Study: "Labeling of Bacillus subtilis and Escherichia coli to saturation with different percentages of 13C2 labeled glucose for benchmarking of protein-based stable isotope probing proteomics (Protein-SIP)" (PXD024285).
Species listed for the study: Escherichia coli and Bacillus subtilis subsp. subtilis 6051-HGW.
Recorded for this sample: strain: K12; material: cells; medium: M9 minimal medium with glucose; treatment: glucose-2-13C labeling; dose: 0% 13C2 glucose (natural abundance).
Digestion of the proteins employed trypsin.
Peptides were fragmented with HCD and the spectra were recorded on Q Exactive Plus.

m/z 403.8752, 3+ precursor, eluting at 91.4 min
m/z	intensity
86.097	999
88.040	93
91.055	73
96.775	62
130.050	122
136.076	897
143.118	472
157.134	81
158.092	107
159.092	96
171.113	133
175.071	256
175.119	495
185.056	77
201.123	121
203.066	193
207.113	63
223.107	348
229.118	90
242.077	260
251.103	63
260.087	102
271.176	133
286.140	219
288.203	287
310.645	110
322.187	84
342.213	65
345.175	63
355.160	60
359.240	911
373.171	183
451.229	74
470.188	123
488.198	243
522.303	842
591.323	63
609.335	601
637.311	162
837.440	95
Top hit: DSGLDISYALR (firm)
PTMs: none
Theoretical neutral mass: 1208.6037 Da
Precursor mass error: +0.0 ppm
Protein match: Ketol-acid reductoisomerase (NADP(+)) (ilvC, P58256)
Marked peaks:
86.097	999	Imm-L/I
88.040	93	a1
91.055	73	unassigned
96.775	62	unassigned
130.050	122	unassigned
136.076	897	Imm-Y
143.118	472	int. GL-CO
157.134	81	unassigned
158.092	107	y1-NH3
159.092	96	unassigned
171.113	133	int. GL
175.071	256	a2
175.119	495	y1
185.056	77	b2-H2O
201.123	121	int. IS
203.066	193	b2
207.113	63	unassigned
223.107	348	int. SY-CO
229.118	90	int. LD
242.077	260	b3-H2O
251.103	63	int. SY
260.087	102	b3
271.176	133	y2-NH3
286.140	219	int. GLD
288.203	287	y2
310.645	110	unassigned
322.187	84	unassigned
342.213	65	y3-NH3
345.175	63	a4
355.160	60	b4-H2O
359.240	911	y3
373.171	183	b4
451.229	74	unassigned
470.188	123	b5-H2O
488.198	243	b5
522.303	842	y4
591.323	63	y5-H2O
609.335	601	y5
637.311	162	unassigned
837.440	95	y7